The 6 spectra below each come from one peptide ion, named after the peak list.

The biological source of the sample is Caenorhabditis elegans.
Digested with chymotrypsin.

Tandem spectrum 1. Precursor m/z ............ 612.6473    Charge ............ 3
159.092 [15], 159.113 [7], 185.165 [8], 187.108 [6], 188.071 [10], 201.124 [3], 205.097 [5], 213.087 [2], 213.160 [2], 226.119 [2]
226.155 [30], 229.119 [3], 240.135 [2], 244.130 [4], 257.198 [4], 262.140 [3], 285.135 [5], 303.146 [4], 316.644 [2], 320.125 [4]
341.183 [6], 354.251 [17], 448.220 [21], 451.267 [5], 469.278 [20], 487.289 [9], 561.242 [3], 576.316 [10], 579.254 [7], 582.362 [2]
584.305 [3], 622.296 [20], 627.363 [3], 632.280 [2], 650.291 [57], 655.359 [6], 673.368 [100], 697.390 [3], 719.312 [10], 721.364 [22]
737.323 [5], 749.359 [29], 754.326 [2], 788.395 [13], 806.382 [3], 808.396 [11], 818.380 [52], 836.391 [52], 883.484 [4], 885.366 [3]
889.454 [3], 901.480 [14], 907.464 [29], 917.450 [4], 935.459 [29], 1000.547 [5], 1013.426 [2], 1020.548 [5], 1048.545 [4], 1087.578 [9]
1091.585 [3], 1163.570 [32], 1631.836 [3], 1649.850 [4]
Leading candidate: YRDGSAVSVIDPKKDW
Reliability: confident
Precursor mass error: -0.7 ppm
Share of listed intensity explained: 88%
Taxon: Caenorhabditis elegans
Identified fragments:
ion	m/z
y1	205.097
y2	320.125
y3	448.220
y4	576.316
y5	673.368
y6	788.395
y7	901.480
y8	1000.547
y9	1087.578
b5	579.254
b6	650.291
b7	749.359
b8	836.391
b9	935.459
b10	1048.545
b11	1163.570
b15	1631.836
y5-H2O	655.359
b2-NH3	303.146
b5-H2O	561.242
b6-H2O	632.280
b6-H2O++	316.644
b8-H2O	818.380
b9-H2O	917.450
a6	622.296
a7	721.364
a8	808.396
a9	907.464
a10	1020.548
internal VS-CO	159.113
internal VI-CO	185.165
internal VS	187.108
internal ID-CO	201.124
internal DP	213.087
internal VI	213.160
internal PK	226.155
internal ID	229.119
internal KD	244.130
internal KK	257.198
internal DPK	341.183
internal PKK	354.251
internal DPKK	469.278
Imm-W	159.092

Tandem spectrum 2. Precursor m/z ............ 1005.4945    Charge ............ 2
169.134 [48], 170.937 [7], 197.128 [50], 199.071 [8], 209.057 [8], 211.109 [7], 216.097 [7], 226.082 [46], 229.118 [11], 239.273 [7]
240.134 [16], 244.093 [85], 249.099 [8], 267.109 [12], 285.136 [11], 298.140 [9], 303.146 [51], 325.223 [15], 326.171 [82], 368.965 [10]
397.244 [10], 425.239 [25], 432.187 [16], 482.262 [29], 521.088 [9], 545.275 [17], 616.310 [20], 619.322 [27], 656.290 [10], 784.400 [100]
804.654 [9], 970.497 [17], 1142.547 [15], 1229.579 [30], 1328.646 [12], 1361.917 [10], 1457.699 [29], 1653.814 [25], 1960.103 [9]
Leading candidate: ENIPVEVSGDSVPAAIEHF
Reliability: confident
Precursor mass error: +0.1 ppm
Share of listed intensity explained: 87%
Taxon: Caenorhabditis elegans
Identified fragments:
ion	m/z
y2	303.146
y3	432.187
y4	545.275
y5	616.310
y7	784.400
y9	970.497
y11	1142.547
y12	1229.579
y13	1328.646
y14	1457.699
y16	1653.814
b2	244.093
y2-H2O	285.136
b2-H2O	226.082
a2	216.097
internal PV-CO	169.134
internal PV	197.128
internal VE-H2O	211.109
internal VE	229.118
internal PAA	240.134
internal EH-H2O	249.099
internal EH	267.109
internal PVE	326.171
internal PVEV	425.239
internal PAAIE	482.262
internal PAAIEH	619.322

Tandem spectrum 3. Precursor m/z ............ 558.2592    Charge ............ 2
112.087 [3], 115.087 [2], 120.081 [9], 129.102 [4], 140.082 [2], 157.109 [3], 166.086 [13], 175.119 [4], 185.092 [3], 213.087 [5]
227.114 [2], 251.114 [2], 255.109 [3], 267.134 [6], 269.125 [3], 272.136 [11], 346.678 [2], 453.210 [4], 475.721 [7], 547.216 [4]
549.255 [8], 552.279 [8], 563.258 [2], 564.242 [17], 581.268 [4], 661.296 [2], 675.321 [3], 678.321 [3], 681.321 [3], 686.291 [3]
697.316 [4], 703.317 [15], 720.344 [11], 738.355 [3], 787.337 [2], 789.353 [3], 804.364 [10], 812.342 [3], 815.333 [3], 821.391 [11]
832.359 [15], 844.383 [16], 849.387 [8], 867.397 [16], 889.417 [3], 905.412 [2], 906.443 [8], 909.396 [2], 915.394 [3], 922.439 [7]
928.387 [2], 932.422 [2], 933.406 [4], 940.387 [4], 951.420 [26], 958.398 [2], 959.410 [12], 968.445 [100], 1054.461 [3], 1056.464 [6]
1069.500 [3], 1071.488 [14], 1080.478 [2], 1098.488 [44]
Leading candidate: RDYERETF
Reliability: confident
Precursor mass error: -0.4 ppm
Share of listed intensity explained: 36%
Taxon: Caenorhabditis elegans
Identified fragments:
ion	m/z
y1	166.086
y2	267.134
y4	552.279
y5	681.321
y6	844.383
y7	959.410
b2	272.136
b4	564.242
b5	720.344
b6	849.387
b7++	475.721
b2-NH3	255.109
b4-NH3	547.216
b5-NH3	703.317
b6-NH3	832.359
b7-H2O	932.422
b7-NH3	933.406
a6	821.391
precursor-H2O++	549.255
Imm-R-NH3	112.087
Imm-F	120.081

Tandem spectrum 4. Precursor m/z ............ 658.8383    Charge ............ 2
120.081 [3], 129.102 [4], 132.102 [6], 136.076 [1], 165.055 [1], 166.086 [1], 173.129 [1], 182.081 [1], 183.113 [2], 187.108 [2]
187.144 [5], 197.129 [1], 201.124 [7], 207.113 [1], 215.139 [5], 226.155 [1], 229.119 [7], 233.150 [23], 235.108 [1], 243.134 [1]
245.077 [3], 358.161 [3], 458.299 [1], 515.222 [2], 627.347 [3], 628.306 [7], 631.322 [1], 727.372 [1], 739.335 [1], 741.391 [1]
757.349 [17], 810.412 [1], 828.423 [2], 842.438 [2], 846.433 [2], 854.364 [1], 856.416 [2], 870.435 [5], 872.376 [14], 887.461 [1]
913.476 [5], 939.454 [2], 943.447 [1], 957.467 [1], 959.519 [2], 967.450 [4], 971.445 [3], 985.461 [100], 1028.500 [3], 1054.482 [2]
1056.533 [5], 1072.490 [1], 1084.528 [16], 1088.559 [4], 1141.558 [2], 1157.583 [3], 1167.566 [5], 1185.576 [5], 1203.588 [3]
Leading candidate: IDELRNEDVTL
Reliability: confident
Precursor mass error: +0.1 ppm
Share of listed intensity explained: 70%
Taxon: Caenorhabditis elegans
Identified fragments:
ion	m/z
y1	132.102
y2	233.150
y7	846.433
y8	959.519
y9	1088.559
y10	1203.588
b2	229.119
b3	358.161
b5	627.347
b6	741.391
b7	870.435
b8	985.461
b9	1084.528
b10	1185.576
y2-H2O	215.139
y7-H2O	828.423
b8-H2O	967.450
b10-H2O	1167.566
a2	201.124
a7	842.438
a8	957.467
a9	1056.533
a10	1157.583
internal EL	243.134
internal DE	245.077
internal RNED	515.222

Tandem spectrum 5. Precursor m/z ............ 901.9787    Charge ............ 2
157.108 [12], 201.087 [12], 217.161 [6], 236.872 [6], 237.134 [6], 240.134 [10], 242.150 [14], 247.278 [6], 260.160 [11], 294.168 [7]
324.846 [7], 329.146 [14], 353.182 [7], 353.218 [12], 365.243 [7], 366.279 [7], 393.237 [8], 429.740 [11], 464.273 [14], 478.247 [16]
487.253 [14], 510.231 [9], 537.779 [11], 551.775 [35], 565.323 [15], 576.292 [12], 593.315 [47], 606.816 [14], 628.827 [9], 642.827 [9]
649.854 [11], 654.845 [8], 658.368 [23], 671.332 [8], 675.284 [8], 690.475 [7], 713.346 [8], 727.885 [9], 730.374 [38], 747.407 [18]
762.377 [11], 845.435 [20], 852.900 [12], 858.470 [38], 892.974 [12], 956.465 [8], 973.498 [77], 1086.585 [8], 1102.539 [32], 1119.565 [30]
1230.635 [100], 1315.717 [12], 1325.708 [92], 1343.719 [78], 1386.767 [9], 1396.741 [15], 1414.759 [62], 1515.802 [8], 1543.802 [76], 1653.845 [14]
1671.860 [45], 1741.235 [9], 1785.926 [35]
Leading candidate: RHVAEHKDEKIAEQL
Reliability: confident
Precursor mass error: -0.4 ppm
Share of listed intensity explained: 76%
Taxon: Caenorhabditis elegans
Identified fragments:
ion	m/z
y2	260.160
b2	294.168
b3	393.237
b4	464.273
b5	593.315
b6	730.374
b7	858.470
b7++	429.740
b8	973.498
b8++	487.253
b9	1102.539
b9++	551.775
b10	1230.635
b11	1343.719
b12	1414.759
b13	1543.802
b14	1671.860
y2-H2O	242.150
b5-NH3	576.292
b6-NH3	713.346
b8-NH3	956.465
b8-H2O++	478.247
b10-H2O++	606.816
b11-H2O	1325.708
b12-H2O	1396.741
b14-H2O	1653.845
a3	365.243
a5	565.323
a11	1315.717
a12	1386.767
a13	1515.802
precursor-H2O++	892.974
internal AE	201.087
internal HV	237.134
internal AEQ	329.146
internal EHKD	510.231

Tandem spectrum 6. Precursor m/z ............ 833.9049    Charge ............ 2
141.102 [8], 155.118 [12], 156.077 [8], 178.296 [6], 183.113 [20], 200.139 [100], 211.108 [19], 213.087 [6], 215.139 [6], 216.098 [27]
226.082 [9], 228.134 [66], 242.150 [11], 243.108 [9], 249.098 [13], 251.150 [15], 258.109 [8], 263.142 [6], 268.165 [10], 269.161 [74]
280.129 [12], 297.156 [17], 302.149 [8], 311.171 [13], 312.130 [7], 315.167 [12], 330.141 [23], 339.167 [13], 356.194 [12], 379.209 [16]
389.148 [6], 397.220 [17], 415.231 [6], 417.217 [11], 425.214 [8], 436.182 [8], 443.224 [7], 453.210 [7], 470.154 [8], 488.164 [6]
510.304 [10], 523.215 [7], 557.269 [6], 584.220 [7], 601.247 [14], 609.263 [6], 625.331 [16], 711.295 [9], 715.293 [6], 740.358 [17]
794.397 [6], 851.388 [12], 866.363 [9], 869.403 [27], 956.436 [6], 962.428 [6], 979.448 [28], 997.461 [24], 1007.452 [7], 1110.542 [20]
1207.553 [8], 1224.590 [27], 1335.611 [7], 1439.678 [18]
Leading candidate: NLSQNIQEDDLQHL
Reliability: confident
Precursor mass error: -0.3 ppm
Share of listed intensity explained: 72%
Taxon: Caenorhabditis elegans
Identified fragments:
ion	m/z
y2	269.161
y3	397.220
y4	510.304
y5	625.331
y6	740.358
y7	869.403
y8	997.461
y9	1110.542
y10	1224.590
y12	1439.678
b2	228.134
b3	315.167
b4	443.224
b5	557.269
y2-H2O	251.150
y3-H2O	379.209
y7-H2O	851.388
y8-H2O	979.448
y10-NH3	1207.553
y11-NH3	1335.611
b2-NH3	211.108
b3-H2O	297.156
b4-H2O	425.214
a2	200.139
a4	415.231
internal SQ	216.098
internal IQ	242.150
internal QN	243.108
internal QE	258.109
internal SQN-H2O	312.130
internal SQN	330.141
internal QNI	356.194
internal QEDD	488.164